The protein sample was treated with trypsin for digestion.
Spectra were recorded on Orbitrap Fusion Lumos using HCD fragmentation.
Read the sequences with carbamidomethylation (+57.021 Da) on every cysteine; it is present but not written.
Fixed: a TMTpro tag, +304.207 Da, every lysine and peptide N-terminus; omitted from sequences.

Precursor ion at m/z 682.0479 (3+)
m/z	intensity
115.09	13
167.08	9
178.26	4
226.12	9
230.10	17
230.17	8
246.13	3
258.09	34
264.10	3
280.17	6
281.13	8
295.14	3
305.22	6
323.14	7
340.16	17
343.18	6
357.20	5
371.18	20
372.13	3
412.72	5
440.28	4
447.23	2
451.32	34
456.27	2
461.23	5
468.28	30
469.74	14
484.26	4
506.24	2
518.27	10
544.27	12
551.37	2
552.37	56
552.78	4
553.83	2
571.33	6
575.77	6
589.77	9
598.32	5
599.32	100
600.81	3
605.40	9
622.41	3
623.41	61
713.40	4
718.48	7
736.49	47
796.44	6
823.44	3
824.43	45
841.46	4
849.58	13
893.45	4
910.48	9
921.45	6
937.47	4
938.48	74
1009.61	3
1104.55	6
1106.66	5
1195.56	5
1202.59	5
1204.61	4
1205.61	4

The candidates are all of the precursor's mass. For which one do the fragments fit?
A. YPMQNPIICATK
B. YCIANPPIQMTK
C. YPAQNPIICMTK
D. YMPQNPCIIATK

D, sequence YMPQNPCIIATK.

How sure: almost certain, 99%
Peaks accounted for: {"451.32": "y(1)", "552.37": "y(2)", "623.41": "y(3)", "736.49": "y(4)", "849.58": "y(5)", "1009.61": "y(6)", "1106.66": "y(7)", "553.83": "y(7)^2", "468.28": "b(1)", "599.32": "b(2)", "824.43": "b(4)", "938.48": "b(5)", "1195.56": "b(7)", "605.40": "y(3)-18", "718.48": "y(4)-18", "921.45": "b(5)-17", "440.28": "a(1)", "571.33": "a(2)", "796.44": "a(4)", "910.48": "a(5)", "226.12": "internal PQ", "230.10": "internal PC-28", "258.09": "internal PC", "340.16": "internal PQN", "371.18": "internal PCI", "372.13": "internal NPC", "484.26": "internal PCII", "305.22": "whole tag"}